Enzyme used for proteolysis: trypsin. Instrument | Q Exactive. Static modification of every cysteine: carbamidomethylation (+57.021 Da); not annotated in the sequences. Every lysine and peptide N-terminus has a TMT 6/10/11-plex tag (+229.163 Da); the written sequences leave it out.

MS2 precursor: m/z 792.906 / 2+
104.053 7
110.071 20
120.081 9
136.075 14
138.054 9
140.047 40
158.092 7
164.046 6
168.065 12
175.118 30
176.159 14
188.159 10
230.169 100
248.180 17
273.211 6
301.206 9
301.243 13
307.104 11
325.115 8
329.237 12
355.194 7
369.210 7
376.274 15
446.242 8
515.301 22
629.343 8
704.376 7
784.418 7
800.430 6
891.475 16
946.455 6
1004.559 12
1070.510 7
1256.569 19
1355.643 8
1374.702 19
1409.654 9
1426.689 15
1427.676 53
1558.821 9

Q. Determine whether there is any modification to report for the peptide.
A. Nope.

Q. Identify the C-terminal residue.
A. Arginine, i.e. R.

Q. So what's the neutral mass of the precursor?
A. In daltons, 1583.797, from (m/z − 1.00728) × 2.

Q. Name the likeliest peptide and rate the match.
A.
1) VGENYVLMGSMR, probability 0.99

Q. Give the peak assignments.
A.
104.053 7 M immonium
110.071 20 ?
120.081 9 ?
136.075 14 Y immonium
138.054 9 ?
140.047 40 ?
158.092 7 y1-NH3
164.046 6 ?
168.065 12 ?
175.118 30 y1
176.159 14 ?
188.159 10 ?
230.169 100 intact tag
248.180 17 ?
273.211 6 ?
301.206 9 ?
301.243 13 a1
307.104 11 ?
325.115 8 ?
329.237 12 b1
355.194 7 ?
369.210 7 ?
376.274 15 ?
446.242 8 ?
515.301 22 b3
629.343 8 b4
704.376 7 ?
784.418 7 ?
800.430 6 ?
891.475 16 b6
946.455 6 ?
1004.559 12 b7
1070.510 7 y9
1256.569 19 y11
1355.643 8 ?
1374.702 19 ?
1409.654 9 ?
1426.689 15 ?
1427.676 53 ?
1558.821 9 ?

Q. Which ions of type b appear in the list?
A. b1, b3, b4, b6 and b7.

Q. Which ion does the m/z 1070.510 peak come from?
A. Ion: y9. m/z: 1070.510. Corresponds to the last 9 residues (NYVLMGSMR), charge 1+.